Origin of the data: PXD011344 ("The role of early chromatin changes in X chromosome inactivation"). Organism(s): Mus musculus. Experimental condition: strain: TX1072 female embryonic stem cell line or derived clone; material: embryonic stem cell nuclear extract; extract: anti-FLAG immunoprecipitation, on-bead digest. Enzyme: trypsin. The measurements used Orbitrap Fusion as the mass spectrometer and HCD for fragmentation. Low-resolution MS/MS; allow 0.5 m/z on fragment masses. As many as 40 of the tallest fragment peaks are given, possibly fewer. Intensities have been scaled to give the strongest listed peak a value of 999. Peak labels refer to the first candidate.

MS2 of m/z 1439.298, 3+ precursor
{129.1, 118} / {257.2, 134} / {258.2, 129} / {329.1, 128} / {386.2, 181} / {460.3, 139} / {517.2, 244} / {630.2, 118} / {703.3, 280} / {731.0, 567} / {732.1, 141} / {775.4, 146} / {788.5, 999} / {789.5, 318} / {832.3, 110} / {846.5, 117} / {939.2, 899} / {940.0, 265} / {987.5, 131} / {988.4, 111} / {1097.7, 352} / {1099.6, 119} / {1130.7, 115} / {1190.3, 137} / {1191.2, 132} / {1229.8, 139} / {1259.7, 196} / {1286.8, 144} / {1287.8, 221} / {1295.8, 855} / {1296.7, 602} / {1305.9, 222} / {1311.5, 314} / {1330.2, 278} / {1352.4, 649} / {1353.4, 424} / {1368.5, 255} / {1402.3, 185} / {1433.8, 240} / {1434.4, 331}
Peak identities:
460.3	y4
517.2	y5
703.3	y6
832.3	y7
731.0	y12^2
788.5	y13^2
939.2	y16^2
1190.3	y20^2
1295.8	y22^2
1352.4	y23^2
1229.8	y31^3
1330.2	y34^3
329.1	b4
386.2	b5
630.2	b7
987.5	b10
129.1	y1-H2O
257.2	y2-H2O
Candidates, best first:
  [Acetyl]-ATGGGPFEEVMHDQDLPNWSNDSVDDRLNNMEWGGQQK, fairly high, 90%
Theoretical neutral mass: 4314.8607 Da | Bond coverage: 14 of 37 | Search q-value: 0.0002 | Protein: Pericentriolar material 1 protein (Pcm1, Q9R0L6)